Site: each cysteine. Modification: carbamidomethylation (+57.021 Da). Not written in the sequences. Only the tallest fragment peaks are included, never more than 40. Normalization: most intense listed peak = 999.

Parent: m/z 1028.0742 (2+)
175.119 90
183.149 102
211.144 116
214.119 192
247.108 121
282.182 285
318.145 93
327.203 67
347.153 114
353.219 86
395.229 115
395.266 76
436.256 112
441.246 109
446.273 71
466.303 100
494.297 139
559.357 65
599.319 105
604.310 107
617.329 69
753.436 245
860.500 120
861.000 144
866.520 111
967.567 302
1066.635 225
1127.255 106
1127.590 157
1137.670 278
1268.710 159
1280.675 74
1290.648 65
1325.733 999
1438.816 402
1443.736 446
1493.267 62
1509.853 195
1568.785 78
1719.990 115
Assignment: YTAPLAIGMAVTLGHLGTIR
Confidence: 99%
Chemical formula: C93H155N25O25S | Share of listed intensity explained: 69% | Bond coverage: 13 of 19 | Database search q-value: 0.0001 | Protein match: MIP17260p (Prip, D3DMU9) | Organism: Drosophila melanogaster | Observed mass: 2054.134 Da | Order not shown by the fragments: Y1-A3, P4-L5, G14-H15, G17-I19
Peaks accounted for:
175.119,y1
183.149,internal PL-CO
211.144,internal PL
247.108,b2-H2O
282.182,internal APL
318.145,b3-H2O
353.219,internal APLA
395.266,internal PLAI
446.273,y4
559.357,y5
599.319,b6-H2O
617.329,b6
753.436,y7
860.500,y17^2
861.000,y17^2 iso1
866.520,y8
967.567,y9
1066.635,y10
1137.670,y11
1268.710,y12
1325.733,y13
1438.816,y14
1509.853,y15
1719.990,y17

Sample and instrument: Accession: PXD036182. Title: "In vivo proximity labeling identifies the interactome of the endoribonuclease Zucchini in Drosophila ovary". Organism(s): Drosophila melanogaster. Sample conditions: material: ovary; genotype: transgenic Zucchini-TurboID; treatment: bait: Zucchini-TurboID; extract: streptavidin-enriched biotinylated peptides. The proteins underwent trypsin digestion. Spectra from Orbitrap Eclipse, fragmentation method HCD.